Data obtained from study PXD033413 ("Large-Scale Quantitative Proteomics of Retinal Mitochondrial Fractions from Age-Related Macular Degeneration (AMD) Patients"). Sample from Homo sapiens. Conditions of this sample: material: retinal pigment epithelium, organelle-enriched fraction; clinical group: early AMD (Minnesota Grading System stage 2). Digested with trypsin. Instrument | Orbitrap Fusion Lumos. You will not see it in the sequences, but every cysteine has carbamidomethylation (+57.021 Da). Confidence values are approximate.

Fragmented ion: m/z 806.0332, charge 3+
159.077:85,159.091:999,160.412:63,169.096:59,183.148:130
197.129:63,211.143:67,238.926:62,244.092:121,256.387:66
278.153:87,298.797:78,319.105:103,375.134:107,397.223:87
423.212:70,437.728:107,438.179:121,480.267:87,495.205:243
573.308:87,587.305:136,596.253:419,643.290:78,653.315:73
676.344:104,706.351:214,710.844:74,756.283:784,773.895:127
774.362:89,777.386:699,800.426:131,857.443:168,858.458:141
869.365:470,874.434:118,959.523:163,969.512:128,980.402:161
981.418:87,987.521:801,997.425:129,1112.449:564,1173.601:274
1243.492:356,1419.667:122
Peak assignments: y2 (278.15), y3 (438.18), y4 (495.21), y5 (596.25), y6 (756.28), y7 (869.37), y8 (997.43), y9 (1112.45), y10 (1243.49), b6 (706.35), b7 (777.39), b8 (874.43), b8^2 (437.73), b9 (987.52), b10 (1173.60), b10^2 (587.31), b12 (1419.67), b13^2 (774.36), y8-17 (980.40), b9-18 (969.51), a9 (959.52), int TG (159.08), int AP (169.10), int PL-28 (183.15), int PL (211.14), int DQ (244.09), int CTG (319.11), int MDQ (375.13), int PLW (397.22), int PLWMD (643.29), int PLQHEA (676.34), immonium W (159.09)
Candidate: TPLQHEAPLWMDQLCTGCMK - confident
Chemical formula: C103H162N28O31S4; Calculated monoisotopic mass: 2415.0844 Da; Precursor error: -2.7 ppm; Explained intensity: 86%; Cleavages seen: 13 of 19; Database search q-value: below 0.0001; Taxon: Homo sapiens